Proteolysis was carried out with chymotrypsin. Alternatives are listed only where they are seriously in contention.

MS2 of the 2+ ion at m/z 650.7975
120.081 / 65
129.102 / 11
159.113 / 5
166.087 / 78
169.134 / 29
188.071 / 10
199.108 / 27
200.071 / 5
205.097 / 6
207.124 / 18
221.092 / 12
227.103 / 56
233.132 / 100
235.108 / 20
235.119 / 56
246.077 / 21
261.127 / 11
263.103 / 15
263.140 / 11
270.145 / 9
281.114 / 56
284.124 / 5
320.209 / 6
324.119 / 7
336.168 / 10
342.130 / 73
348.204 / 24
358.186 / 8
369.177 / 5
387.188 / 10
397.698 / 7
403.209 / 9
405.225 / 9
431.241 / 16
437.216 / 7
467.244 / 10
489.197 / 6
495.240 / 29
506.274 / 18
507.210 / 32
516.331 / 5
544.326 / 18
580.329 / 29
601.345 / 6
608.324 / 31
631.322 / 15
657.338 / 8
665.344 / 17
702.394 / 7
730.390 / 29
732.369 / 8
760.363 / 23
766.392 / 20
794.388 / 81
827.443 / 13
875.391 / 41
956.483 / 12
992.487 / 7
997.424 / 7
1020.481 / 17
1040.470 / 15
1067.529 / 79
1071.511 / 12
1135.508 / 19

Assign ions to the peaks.
166.087,y1
281.114,y2
507.210,y4
1040.470,y9
261.127,b2
495.240,b4
608.324,b5
665.344,b6
794.388,b7
397.698,b7^2
1020.481,b9
1135.508,b10
263.103,y2-H2O
489.197,y4-H2O
431.241,b4-CH4SO
544.326,b5-CH4SO
601.345,b6-CH4SO
730.390,b7-CH4SO
827.443,b8-CH4SO
437.216,b8-H2O^2
956.483,b9-CH4SO
1071.511,b10-CH4SO
233.132,a2
467.244,a4
580.329,a5
766.392,a7
992.487,a9
199.108,EP-CO internal
207.124,PH-CO internal
227.103,EP internal
235.119,PH internal
284.124,GEP internal
324.119,PED-H2O internal
342.130,PED internal
348.204,LPH internal
405.225,PHIG internal
631.322,PHIGEP internal
120.081,F immonium

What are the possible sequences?
M(+15.99)LPHIGEPEDF 0.99

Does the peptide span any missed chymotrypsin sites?
None.

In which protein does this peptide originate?
UDP-glucuronosyltransferase (ugt-26, H2KYQ0), residues 178 to 188.

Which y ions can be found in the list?
y1, y2, y4 and y9.